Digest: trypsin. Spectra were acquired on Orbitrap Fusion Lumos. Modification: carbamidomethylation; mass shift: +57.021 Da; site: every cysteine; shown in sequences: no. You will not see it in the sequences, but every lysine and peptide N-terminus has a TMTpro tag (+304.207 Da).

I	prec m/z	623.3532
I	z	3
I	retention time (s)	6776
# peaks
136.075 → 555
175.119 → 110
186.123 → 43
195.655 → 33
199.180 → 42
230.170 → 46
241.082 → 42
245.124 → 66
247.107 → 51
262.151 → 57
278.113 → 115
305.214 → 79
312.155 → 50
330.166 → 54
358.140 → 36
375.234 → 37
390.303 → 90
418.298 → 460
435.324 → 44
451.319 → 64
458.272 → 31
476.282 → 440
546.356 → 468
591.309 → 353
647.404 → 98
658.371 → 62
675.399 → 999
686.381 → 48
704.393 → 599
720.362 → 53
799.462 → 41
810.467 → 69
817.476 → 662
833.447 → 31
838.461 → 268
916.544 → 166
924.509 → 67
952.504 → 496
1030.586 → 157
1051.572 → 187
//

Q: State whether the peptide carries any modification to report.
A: The answer is no.

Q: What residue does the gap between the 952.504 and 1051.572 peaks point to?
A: A residue mass of 99.068, that of valine (V), matches the observed gap of 99.068.

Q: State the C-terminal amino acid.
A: That is arginine (R).

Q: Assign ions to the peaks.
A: 175.119 [y1 +R], 262.151 [y2 +S], 375.234 [y3 +L], 476.282 [y4 +T], 591.309 [y5 +D], 704.393 [y6 +L], 817.476 [y7 +L], 916.544 [y8 +V], 1030.586 [y9 +N], 418.298 [b1 +I], 546.356 [b2 +Q], 675.399 [b3 +E], 838.461 [b4 +Y], 952.504 [b5 +N], 1051.572 [b6 +V], 245.124 [y2-NH3], 458.272 [y4-H2O], 686.381 [y6-H2O], 799.462 [y7-H2O], 658.371 [b3-NH3], 390.303 [a1], 647.404 [a3], 810.467 [a4], 924.509 [a5], 278.113 [int YN], 312.155 [int LDT-H2O], 330.166 [int LDT], 136.075 [immonium Y], 305.214 [tag ion]

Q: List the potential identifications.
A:
1. IQEYNVLLDTLSR - firm

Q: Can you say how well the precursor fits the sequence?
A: Calculation gives m/z 623.3531, hence an error of +0.1 ppm.

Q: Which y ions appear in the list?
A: y1, y2, y3, y4, y5, y6, y7, y8 and y9.

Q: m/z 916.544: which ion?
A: At m/z 916.544 the ion is y8, which denotes the last 8 residues (VLLDTLSR), charge 1+.

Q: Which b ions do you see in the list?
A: b1, b2, b3, b4, b5 and b6.